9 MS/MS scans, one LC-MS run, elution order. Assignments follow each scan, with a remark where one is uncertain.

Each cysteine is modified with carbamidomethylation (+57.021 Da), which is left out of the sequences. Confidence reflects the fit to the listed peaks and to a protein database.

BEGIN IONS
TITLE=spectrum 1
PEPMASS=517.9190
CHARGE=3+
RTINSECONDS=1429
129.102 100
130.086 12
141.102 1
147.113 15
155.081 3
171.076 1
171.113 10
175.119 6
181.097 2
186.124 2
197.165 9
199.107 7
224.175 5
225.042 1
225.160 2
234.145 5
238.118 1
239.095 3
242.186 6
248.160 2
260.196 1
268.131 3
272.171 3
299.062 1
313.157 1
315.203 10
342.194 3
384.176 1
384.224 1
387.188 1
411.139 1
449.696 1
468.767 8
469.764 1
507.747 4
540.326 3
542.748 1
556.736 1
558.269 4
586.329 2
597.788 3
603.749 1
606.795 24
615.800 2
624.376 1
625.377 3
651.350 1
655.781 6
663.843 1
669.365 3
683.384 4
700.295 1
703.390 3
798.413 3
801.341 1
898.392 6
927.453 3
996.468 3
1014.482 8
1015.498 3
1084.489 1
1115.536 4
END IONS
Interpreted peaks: 147.113: y1+ +K, 315.203: y3+ +PA, 384.176: y6++ +ERS[Phospho], 556.736: y9++ +SEE, 655.781: y11++ +PT, 242.186: b2+ +KL, 129.102: y1-H2O+, 130.086: y1-NH3+, 384.224: y4-H3PO4+, 540.326: y5-H3PO4+, 669.365: y6-H3PO4+, 798.413: y7-H3PO4+, 927.453: y8-H3PO4+, 1014.482: y9-H3PO4+, 507.747: y9-H3PO4++, 1115.536: y10-H3PO4+, 558.269: y10-H3PO4++, 606.795: y11-H3PO4++, 224.175: b2-H2O+, 225.160: b2-NH3+
Rank 1: KLPTSEEERS[Phospho]PAK (confident, 99%)
Calculated mass: 1550.7342 Da
Mass error: +0.7 ppm
Share of listed intensity explained: 65%
Order taken from the database: K1-L2, P3-T4, S5-E7, E8-S10, P11-A12

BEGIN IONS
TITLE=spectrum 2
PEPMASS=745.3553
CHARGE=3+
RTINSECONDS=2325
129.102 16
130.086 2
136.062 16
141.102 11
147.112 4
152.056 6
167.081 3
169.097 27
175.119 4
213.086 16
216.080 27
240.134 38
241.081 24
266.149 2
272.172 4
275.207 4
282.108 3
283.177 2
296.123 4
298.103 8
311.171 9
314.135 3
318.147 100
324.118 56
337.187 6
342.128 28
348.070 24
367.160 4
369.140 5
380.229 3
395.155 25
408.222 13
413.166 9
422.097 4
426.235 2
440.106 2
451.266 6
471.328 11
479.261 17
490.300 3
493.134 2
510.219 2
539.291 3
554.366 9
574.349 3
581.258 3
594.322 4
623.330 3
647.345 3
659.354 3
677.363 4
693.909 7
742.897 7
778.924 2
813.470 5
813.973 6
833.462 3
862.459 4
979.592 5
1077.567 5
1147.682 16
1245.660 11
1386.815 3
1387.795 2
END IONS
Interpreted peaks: 147.112: y1+ +K, 275.207: y2+ +K, 471.328: y4+ +PV, 1077.567: y9+, 539.291: y9++, 1245.660: y11+ +PA, 623.330: y11++, 742.897: y14++ +PAA, 862.459: y17++ +PAA, 440.106: b3+ +[Acetyl]-S[Phospho]ET, 129.102: y1-H2O+, 130.086: y1-NH3+, 554.366: y5-H3PO4+, 979.592: y9-H3PO4+, 490.300: y9-H3PO4++, 1147.682: y11-H3PO4+, 574.349: y11-H3PO4++, 1386.815: y14-H3PO4+, 693.909: y14-H3PO4++, 813.470: y17-H3PO4++, 241.081: b2-H3PO4+, 342.128: b3-H3PO4+, 422.097: b3-H2O+, 413.166: b4-H3PO4+, 493.134: b4-H2O+, 510.219: b5-H3PO4+, 581.258: b6-H3PO4+, 240.134: int(APA), 266.149: int(PAP), 311.171: int(APAA), 337.187: int(PAAP), 408.222: int(PAAPA), 426.235: int(PAEK), 479.261: int(PAAPAA), 594.322: int(PAPAEK), 813.973: y17-H3PO4++ 13C
Rank 1: [Acetyl]-S[Phospho]ETAPAAPAAPAPAEKT[Phospho]PVKK (fairly confident, 95%)
Calculated mass: 2233.0433 Da
Mass error: +0.4 ppm
Share of listed intensity explained: 44%
Order taken from the database: S1-T3, P5-A7, P8-A10, P11-A12, P13-T17, P18-V19

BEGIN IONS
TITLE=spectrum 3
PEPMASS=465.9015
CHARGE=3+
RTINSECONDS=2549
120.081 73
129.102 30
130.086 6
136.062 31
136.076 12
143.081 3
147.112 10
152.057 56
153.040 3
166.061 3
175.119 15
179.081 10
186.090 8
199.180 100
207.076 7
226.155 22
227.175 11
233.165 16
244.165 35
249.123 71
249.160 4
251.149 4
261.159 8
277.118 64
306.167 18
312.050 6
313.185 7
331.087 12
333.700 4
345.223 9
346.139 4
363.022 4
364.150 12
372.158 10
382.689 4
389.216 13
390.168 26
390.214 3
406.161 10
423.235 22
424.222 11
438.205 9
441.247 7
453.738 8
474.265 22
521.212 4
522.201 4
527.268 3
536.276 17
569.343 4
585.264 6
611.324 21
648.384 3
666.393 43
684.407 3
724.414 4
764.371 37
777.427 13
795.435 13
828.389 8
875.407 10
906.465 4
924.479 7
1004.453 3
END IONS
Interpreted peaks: 147.112: y1+ +K, 244.165: y2+ +P, 764.371: y6+, 382.689: y6++, 585.264: y9++ +FEE, 227.175: b2+ +LI, 129.102: y1-H2O+, 130.086: y1-NH3+, 226.155: y2-H2O+, 313.185: y3-H3PO4+, 441.247: y4-H3PO4+, 521.212: y4-H2O+, 522.201: y4-NH3+, 569.343: y5-H3PO4+, 666.393: y6-H3PO4+, 333.700: y6-H3PO4++, 795.435: y7-H3PO4+, 875.407: y7-H2O+, 438.205: y7-H2O++, 924.479: y8-H3PO4+, 1004.453: y8-H2O+, 536.276: y9-H3PO4++, 199.180: a2+, 233.165: int(IF-CO), 249.123: int(FE-CO), 261.159: int(IF), 277.118: int(FE), 406.161: int(FEE), 120.081: immonium F
Rank 1: LIFEEPKQS[Phospho]PK (confident, 99%)
Calculated mass: 1394.6847 Da
Mass error: -1.4 ppm
Share of listed intensity explained: 62%
Order taken from the database: F3-E5, P6-S9

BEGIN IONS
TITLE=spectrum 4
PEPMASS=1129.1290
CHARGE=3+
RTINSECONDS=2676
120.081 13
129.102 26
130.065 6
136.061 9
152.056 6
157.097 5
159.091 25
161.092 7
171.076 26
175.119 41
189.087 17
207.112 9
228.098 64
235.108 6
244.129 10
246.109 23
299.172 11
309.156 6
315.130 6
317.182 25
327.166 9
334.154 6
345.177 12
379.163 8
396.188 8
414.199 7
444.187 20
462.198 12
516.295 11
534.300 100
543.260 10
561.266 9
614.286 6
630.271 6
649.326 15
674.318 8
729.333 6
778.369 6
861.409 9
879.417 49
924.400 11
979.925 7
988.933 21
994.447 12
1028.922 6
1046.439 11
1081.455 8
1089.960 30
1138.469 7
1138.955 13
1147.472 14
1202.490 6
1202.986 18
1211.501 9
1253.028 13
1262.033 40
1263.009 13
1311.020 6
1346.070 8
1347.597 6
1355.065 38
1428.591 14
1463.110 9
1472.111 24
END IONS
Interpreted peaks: 175.119: y1+ +R, 534.300: y5+, 649.326: y6+ +D, 778.369: y7+ +E, 879.417: y8+ +T, 1138.955: y19++, 1311.020: y22++ +TQD, 189.087: b2+ +ST, 246.109: b3+ +G, 345.177: b4+ +V, 861.409: y8-H2O+, 674.318: y12-H3PO4++, 988.933: y17-H3PO4++, 1028.922: y17-H2O++, 1046.439: y18-H3PO4++, 1089.960: y19-H3PO4++, 1211.501: y21-H3PO4++, 1262.033: y22-H3PO4++, 1355.065: y23-H3PO4++, 1472.111: y25-H3PO4++, 171.076: b2-H2O+, 228.098: b3-H2O+, 327.166: b4-H2O+, 414.199: b5-H2O+, 561.266: b6-H2O+, 161.092: a2+, 317.182: a4+, 129.102: int(GV-CO), 157.097: int(GV), 207.112: int(SF-CO), 235.108: int(SF), 244.129: int(GVS), 334.154: int(FW), 120.081: immonium F, 159.091: immonium W
Rank 1: STGVSFWTQDSDENEQERQS[Phospho]DTEDGSSKR (confident, 99%)
Calculated mass: 3384.3652 Da
Mass error: +0.0 ppm
Share of listed intensity explained: 72%
Order taken from the database: S1-T2, S5-W7, T8-D10, S11-D21, G25-K28

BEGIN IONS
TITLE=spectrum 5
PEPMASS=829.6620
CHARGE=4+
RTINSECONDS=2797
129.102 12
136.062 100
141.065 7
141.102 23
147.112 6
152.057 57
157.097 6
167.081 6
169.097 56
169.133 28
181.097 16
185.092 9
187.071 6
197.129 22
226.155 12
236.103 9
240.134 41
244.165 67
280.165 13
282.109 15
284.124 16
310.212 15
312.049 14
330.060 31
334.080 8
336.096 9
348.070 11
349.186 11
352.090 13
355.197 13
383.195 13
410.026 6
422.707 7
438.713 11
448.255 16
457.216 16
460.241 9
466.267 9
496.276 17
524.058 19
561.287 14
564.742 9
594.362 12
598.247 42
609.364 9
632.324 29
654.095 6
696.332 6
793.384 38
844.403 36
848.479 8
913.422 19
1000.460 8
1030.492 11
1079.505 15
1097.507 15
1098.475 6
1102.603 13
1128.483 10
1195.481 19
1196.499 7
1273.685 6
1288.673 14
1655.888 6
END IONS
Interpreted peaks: 147.112: y1+ +K, 244.165: y2+ +P, 460.241: y4+ +SE, 561.287: y5+ +T, 632.324: y6+ +A, 844.403: y8+ +PD, 422.707: y8++, 1195.481: y11+ +PSS[Phospho], 598.247: y11++, 187.071: b2+ +AD, 284.124: b3+ +P, 383.195: b4+ +V, 496.276: b5+ +L, 609.364: b6+ +L, 1288.673: b12+, 129.102: y1-H2O+, 226.155: y2-H2O+, 355.197: y3-H2O+, 913.422: y9-H3PO4+, 457.216: y9-H3PO4++, 1000.460: y10-H3PO4+, 1097.507: y11-H3PO4+, 240.134: int(PAA), 310.212: int(PVL), 334.080: int(PSS[Phospho]-H2O), 352.090: int(PSS[Phospho]), 466.267: int(PAPTV)
Rank 1: ADPVLLNNHSNLKPAPTVPAAPSS[Phospho]PDATSEPK (fairly confident, 90%)
Calculated mass: 3314.6184 Da
Mass error: +0.1 ppm
Share of listed intensity explained: 43%
Order taken from the database: A1-D2, N7-L12, K13-A21, P22-S24, P25-D26, S29-E30

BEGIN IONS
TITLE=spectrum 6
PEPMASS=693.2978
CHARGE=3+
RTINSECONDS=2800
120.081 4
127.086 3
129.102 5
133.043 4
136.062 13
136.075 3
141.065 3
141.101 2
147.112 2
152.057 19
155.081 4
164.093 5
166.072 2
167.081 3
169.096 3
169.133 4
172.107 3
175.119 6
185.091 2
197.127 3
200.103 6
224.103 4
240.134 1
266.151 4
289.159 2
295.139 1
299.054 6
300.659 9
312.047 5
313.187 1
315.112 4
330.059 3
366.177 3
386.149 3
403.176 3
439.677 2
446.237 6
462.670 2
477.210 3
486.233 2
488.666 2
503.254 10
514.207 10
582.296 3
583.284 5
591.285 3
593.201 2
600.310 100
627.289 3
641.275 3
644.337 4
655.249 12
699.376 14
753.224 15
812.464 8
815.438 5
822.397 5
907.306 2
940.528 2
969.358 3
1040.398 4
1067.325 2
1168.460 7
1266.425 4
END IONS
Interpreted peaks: 175.119: y1+ +R, 446.237: y4+ +PSS, 503.254: y5+ +G, 600.310: y6+ +P, 300.659: y6++, 699.376: y7+ +V, 812.464: y8+ +L, 940.528: y9+ +Q, 593.201: b5+, 753.224: b6+ +C, 907.306: b8+ +PG, 1067.325: b9+ +C, 1266.425: b11+ +AQ, 486.233: y5-NH3+, 582.296: y6-H2O+, 583.284: y6-NH3+, 366.177: b4-H3PO4+, 655.249: b6-H3PO4+, 969.358: b9-H3PO4+, 1040.398: b10-H3PO4+, 1168.460: b11-H3PO4+, 641.275: b12-H3PO4++, 141.065: a2+, 127.086: int(PG-CO), 155.081: int(PG), 167.081: int(PS-H2O), 169.133: int(VP-CO), 172.107: int(AQ-CO), 185.091: int(PS), 197.127: int(VP), 200.103: int(AQ), 313.187: int(AQL), 315.112: int(CPG), 386.149: int(PGCA), 514.207: int(PGCAQ), 627.289: int(PGCAQL), 133.043: immonium C(cam)
Rank 1: [Gln->pyro-Glu]-QGS[Phospho]KECPGCAQLVPGPSSR (confident, 99%)
Calculated mass: 2076.8758 Da
Mass error: -2.0 ppm
Share of listed intensity explained: 71%
Order taken from the database: Q1-E5, P7-G8, P16-S18

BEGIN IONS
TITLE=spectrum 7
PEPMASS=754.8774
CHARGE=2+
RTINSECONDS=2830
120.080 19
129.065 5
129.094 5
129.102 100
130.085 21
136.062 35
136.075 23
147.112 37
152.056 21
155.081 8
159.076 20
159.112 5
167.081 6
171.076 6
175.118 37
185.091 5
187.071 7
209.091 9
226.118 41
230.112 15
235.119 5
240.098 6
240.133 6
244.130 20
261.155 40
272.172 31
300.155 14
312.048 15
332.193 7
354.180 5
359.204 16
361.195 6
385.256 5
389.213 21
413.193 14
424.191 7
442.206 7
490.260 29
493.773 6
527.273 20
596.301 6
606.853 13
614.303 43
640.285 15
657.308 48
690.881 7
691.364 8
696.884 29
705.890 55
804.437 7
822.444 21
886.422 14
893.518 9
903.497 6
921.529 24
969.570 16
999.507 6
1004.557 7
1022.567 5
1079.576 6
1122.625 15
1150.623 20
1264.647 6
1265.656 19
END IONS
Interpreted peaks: 147.112: y1+ +K, 261.155: y2+ +N, 332.193: y3+ +A, 389.213: y4+ +G, 490.260: y5+ +T, 969.570: y10+, 606.853: y12++ +SR, 129.102: y1-H2O+, 130.085: y1-NH3+, 244.130: y2-NH3+, 442.206: b4-H3PO4+, 822.444: b8-H3PO4+, 1022.567: b10-H3PO4+, 1079.576: b11-H3PO4+, 1150.623: b12-H3PO4+, 705.890: parent-H3PO4++, 230.112: int(TGA)
Rank 1: [Acetyl]-SS[Phospho]SRPVALVTGANK (tentative, 60%) or [Acetyl]-S[Phospho]SSRPVALVTGANK (doubtful, 35%)
Too few site-determining ions to place the modification firmly.

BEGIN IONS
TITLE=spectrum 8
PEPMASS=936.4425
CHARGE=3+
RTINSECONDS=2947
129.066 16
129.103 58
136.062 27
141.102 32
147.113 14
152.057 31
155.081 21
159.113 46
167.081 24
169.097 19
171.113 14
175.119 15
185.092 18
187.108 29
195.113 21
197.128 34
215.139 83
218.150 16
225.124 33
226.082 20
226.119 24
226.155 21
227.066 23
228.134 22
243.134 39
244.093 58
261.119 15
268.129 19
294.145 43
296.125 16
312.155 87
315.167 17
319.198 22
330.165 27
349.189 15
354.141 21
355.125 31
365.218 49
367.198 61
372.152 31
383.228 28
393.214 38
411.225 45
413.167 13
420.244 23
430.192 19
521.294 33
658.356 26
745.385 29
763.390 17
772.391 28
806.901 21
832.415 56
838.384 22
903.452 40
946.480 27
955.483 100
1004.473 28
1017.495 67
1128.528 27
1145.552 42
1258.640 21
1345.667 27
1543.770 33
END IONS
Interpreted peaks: 147.113: y1+ +K, 218.150: y2+ +A, 319.198: y3+ +T, 420.244: y4+ +T, 521.294: y5+ +T, 658.356: y6+ +H, 745.385: y7+ +S, 832.415: y8+ +S, 903.452: y9+ +A, 1017.495: y10+ +N, 1145.552: y11+ +Q, 1258.640: y12+ +L, 1345.667: y13+ +S, 1543.770: y15+ +PT, 772.391: y15++, 1004.473: y19++, 243.134: b2+ +EL, 330.165: b3+ +S, 129.103: y1-H2O+, 1128.528: y11-NH3+, 763.390: y15-H2O++, 806.901: y16-H3PO4++, 955.483: y19-H3PO4++, 225.124: b2-H2O+, 312.155: b3-H2O+, 411.225: b4-H2O+, 215.139: a2+, 159.113: int(SV-CO), 167.081: int(PS-H2O), 169.097: int(SV-H2O), 185.092: int(PS), 187.108: int(SV), 226.119: int(QP), 228.134: int(VQ), 244.093: int(QD), 315.167: int(SVQ), 372.152: int(QDQ), 430.192: int(SVQD)
Rank 1: ELSVQDQPSLS[Phospho]PTSLQNASSHTTTAK (fairly confident, 95%)
Calculated mass: 2806.3022 Da
Mass error: +1.2 ppm
Share of listed intensity explained: 67%
Order taken from the database: E1-L2, V4-Q7, P8-S11, P12-T13

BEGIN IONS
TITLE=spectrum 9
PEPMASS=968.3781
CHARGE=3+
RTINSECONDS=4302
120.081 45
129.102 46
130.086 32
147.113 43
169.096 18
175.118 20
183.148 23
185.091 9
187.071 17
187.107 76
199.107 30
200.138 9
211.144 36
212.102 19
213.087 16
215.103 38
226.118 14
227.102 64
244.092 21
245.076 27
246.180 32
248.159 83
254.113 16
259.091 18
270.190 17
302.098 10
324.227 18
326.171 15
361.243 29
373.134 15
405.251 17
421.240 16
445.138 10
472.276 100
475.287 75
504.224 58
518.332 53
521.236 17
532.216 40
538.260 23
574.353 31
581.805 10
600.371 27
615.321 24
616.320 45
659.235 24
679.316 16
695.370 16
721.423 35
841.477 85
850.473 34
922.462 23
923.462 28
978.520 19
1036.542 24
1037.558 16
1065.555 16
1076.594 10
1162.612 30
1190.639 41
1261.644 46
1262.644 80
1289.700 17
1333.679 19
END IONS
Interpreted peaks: 147.113: y1+ +K, 248.159: y2+ +T, 361.243: y3+ +I, 475.287: y4+ +N, 574.353: y5+ +V, 721.423: y6+ +F, 850.473: y7+ +E, 978.520: y8+ +Q, 1065.555: y9+ +S, 1162.612: y10+ +P, 581.805: y10++, 215.103: b2+ +DV, 129.102: y1-H2O+, 130.086: y1-NH3+, 616.320: y11-H3PO4++, 659.235: b6-H3PO4+, 187.107: a2+, 373.134: int(NEE), 120.081: immonium F
Rank 1: DVMS[Phospho]DETNNEETES[Phospho]PSQEFVNITK (tentative, 60%) or DVMSDETNNEET[Phospho]ES[Phospho]PSQEFVNITK (doubtful, 15%) or DVMSDET[Phospho]NNEETES[Phospho]PSQEFVNITK (doubtful, 15%)
Too few site-determining ions to place the modification firmly.

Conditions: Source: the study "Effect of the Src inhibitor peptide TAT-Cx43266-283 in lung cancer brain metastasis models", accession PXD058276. The sample analysed here came from Mus musculus. Conditions of this sample: extract: phosphopeptides (titanium dioxide enrichment). Protease: trypsin. The instrument used was Q Exactive.